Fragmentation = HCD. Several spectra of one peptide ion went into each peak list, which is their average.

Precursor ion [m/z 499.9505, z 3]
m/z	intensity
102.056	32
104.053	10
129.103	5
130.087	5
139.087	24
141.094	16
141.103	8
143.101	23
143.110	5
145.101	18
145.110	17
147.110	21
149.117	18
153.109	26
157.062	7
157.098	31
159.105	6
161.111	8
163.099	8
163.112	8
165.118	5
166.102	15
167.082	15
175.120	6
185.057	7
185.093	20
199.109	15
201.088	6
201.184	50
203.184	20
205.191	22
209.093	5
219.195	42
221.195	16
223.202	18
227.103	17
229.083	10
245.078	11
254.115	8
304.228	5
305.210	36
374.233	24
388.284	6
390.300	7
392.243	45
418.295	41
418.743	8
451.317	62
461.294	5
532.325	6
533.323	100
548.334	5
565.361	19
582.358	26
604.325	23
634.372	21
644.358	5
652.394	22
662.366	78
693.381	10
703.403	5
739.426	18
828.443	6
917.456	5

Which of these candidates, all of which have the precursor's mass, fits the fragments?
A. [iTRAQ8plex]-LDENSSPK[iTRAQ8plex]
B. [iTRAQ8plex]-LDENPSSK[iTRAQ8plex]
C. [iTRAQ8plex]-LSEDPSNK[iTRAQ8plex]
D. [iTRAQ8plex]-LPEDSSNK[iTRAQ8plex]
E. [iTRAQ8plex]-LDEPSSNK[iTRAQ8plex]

[iTRAQ8plex]-LDEPSSNK[iTRAQ8plex], choice E. How many b and y ions match? 5 for A, 5 for B, 5 for C, 5 for D and 8 for E.

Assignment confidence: very high
Marked peaks: 102.06: immonium E; 305.21: intact tag; 390.30: a(1); 418.30: b(1); 418.74: y(5)++; 451.32: y(1); 533.32: b(2); 548.33: y(2)-NH3; 565.36: y(2); 634.37: a(3); 644.36: b(3)-H2O; 652.39: y(3); 662.37: b(3); 739.43: y(4); 828.44: b(5)-H2O